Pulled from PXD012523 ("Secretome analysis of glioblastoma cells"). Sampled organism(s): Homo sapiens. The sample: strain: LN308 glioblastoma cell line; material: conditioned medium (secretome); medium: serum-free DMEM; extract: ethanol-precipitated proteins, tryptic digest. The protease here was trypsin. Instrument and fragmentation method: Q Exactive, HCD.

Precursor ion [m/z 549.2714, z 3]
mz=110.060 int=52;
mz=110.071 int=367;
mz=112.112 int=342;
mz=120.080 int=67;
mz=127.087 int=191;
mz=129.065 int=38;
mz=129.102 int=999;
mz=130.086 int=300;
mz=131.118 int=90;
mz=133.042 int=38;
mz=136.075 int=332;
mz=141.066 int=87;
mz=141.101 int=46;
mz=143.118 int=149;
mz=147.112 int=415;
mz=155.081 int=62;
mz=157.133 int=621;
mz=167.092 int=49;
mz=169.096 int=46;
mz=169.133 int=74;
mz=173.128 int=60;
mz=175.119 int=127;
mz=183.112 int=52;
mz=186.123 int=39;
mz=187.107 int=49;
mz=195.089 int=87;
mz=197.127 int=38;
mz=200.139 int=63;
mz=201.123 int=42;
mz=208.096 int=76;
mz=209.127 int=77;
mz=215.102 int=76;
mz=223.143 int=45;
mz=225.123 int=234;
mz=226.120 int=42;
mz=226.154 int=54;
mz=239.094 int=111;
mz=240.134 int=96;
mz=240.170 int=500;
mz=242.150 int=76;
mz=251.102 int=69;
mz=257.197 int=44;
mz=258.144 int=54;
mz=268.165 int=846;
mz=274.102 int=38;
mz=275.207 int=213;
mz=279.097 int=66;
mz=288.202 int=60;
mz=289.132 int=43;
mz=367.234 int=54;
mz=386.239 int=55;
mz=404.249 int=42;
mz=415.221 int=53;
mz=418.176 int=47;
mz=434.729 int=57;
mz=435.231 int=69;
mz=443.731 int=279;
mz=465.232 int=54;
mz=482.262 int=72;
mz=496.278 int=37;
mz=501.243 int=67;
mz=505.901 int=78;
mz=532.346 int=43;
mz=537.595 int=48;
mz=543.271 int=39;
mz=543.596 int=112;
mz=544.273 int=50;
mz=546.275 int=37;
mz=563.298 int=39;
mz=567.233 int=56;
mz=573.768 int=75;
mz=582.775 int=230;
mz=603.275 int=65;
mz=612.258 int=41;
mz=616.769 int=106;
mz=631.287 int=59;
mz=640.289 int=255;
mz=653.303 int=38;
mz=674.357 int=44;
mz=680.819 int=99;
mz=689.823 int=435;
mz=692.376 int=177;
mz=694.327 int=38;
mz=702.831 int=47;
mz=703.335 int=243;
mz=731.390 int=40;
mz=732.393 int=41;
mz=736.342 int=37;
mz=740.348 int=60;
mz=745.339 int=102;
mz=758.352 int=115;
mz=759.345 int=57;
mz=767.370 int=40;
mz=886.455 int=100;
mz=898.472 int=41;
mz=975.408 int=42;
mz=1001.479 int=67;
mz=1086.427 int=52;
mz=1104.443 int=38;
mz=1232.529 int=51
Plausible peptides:
  [Delta:H(2)C(2)]-IQVDYDGHC[Carbamidomethyl]KEKK	85%
Mods: an acetaldehyde adduct on the N-terminus and carbamidomethylation on C9; Calculated monoisotopic mass: 1644.7930 Da; Precursor neutral mass: 1644.792 Da
Assigned peaks:
129.102	y1-H2O
268.165	b2
240.170	a2
689.823	y11++
147.112	y1
110.071	imm(H)
112.112	a1
136.075	imm(Y)
130.086	y1-NH3
443.731	y7++
640.289	y10++
582.775	y9++
275.207	y2
692.376	y5
543.596	parent-NH3+++
745.339	y12-NH3++
886.455	y7
680.819	y11-H2O++
240.134	int. KE-H2O
195.089	int. GH
215.102	int. VD
573.768	y9-H2O++
482.262	b4
251.102	int. DY-CO
501.243	y8++
1001.479	y8
279.097	int. DY
631.287	y10-H2O++
434.729	y7-H2O++
386.239	y3-H2O
258.144	int. KE
367.234	b3
465.232	b4-NH3
415.221	y6++
187.107	int. VD-CO
167.092	int. GH-CO
418.176	int. C[Carbamidomethyl]KE
257.197	y2-H2O
674.357	y5-H2O
532.346	y4
289.132	int. C[Carbamidomethyl]K
404.249	y3
543.271	parent-H2O+++
133.042	imm(C(cam))